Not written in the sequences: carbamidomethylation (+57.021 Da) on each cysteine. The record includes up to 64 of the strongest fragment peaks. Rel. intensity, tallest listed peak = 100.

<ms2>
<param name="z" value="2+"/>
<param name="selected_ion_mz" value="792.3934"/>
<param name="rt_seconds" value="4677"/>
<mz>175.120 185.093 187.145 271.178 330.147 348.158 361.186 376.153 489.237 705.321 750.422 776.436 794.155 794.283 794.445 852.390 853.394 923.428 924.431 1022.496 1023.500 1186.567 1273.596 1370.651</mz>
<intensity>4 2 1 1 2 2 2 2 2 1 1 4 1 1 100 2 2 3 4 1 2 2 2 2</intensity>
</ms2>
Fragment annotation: 175.120: y1, 361.186: y3, 705.321: y6, 852.390: y7, 923.428: y8, 1022.496: y9, 187.145: a2
Match: ITPSYVAFTQDGER, 90%
Elemental formula: C70H106N18O24
Mass error: +6.0 ppm
Intensity explained: 10%
Bond coverage: 6 of 13
Residues the ladder does not order: I1-Y5, T9-D11, G12-E13

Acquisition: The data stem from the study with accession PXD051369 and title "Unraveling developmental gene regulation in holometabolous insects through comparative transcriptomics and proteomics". The biological material was derived from Bombyx mori. Sample conditions: material: whole animal; time: egg, freshly laid (white); stage: egg. Digested with trypsin. These are HCD spectra acquired on Orbitrap Exploris 480.